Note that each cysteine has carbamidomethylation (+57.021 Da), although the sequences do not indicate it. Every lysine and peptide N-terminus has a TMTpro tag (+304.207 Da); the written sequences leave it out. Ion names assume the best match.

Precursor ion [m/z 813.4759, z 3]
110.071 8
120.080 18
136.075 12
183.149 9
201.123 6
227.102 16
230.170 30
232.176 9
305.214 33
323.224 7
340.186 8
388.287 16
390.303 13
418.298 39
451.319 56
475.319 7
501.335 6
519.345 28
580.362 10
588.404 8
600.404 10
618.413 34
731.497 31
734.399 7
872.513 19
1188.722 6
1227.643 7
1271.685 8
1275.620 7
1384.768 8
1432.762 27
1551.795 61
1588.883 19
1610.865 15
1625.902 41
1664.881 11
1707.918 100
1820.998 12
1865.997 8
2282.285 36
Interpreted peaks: 451.319 -> y1 +K, 1271.685 -> y9, 1384.768 -> y10 +L, 1610.865 -> y12 +PE, 1707.918 -> y13 +P, 1820.998 -> y14 +L, 418.298 -> b1 +L, 519.345 -> b2 +T, 618.413 -> b3 +V, 731.497 -> b4 +L, 1588.883 -> b12, 501.335 -> b2-H2O, 600.404 -> b3-H2O, 390.303 -> a1, 201.123 -> internal TV, 227.102 -> internal PE, 340.186 -> internal PEL, 305.214 -> cleaved tag
Best hit: LTVLPPELGNLDLTGQK, carrying a sodium ion in place of a proton (+21.982 Da) at an undetermined site, 90%
From protein: Ras suppressor protein 1 (Rsu1, Q01730)
Organism: Mus musculus

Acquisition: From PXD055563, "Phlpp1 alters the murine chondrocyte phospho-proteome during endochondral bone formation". The analysed material came from Mus musculus. Recorded for this sample: material: chondrocytes; extract: total protein (unenriched); fraction: 03. The protease here was trypsin. The experiment used Orbitrap Fusion Lumos as its mass spectrometer.